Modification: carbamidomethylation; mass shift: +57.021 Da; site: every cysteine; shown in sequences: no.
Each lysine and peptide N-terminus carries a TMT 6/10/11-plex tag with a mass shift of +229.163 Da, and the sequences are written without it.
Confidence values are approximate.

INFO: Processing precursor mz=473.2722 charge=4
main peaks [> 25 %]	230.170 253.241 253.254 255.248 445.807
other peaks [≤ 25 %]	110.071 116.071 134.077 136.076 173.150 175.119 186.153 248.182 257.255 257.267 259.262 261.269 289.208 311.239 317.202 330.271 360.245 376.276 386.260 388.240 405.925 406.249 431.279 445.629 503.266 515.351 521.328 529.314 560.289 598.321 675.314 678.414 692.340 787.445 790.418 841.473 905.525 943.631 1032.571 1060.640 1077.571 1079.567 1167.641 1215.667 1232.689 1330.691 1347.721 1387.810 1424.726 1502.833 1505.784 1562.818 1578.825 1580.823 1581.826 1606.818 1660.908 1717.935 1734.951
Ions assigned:
- 175.119: y1 +R
- 405.925: y5^3
- 1387.810: y7 +GD
- 1502.833: y8 +N(+0.98)
- 787.445: y9^2 +A
- 317.202: b1 +S
- 388.240: b2 +A
- 503.266: b3 +N(+0.98)
- 560.289: b4 +G
- 675.314: b5 +D
- 1032.571: b6 +K
- 598.321: b7^2 +Y
- 515.351: y2-17
- 678.414: y3-17
- 841.473: y4-17
- 289.208: a1
- 360.245: a2
- 136.076: imm Y
- 230.170: intact tag
Assignment: SAN(+0.98)GDKYYKR
ID confidence: secure, 99%
Molecular formula: C76[13C]12H139N18[15N]3O24; Theoretical neutral mass: 1889.0615 Da; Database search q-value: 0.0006; Precursor neutral mass: 1889.060 Da

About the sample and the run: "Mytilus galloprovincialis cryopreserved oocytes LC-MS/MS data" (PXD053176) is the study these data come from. Sample organism: Mytilus galloprovincialis. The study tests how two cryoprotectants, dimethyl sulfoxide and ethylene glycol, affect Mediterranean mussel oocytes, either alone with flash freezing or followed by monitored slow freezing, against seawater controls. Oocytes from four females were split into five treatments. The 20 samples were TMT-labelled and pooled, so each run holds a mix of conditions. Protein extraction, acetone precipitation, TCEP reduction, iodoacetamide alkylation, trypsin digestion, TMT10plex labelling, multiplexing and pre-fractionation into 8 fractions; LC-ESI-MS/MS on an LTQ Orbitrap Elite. Sample conditions: material: oocytes; multiplexed conditions: seawater control, DMSO 1.5 M, ethylene glycol 1.5 M, each cryoprotectant with flash freezing or monitored slow freezing; fraction: 5. The proteins had been digested by trypsin. Data acquired on LTQ Orbitrap Elite.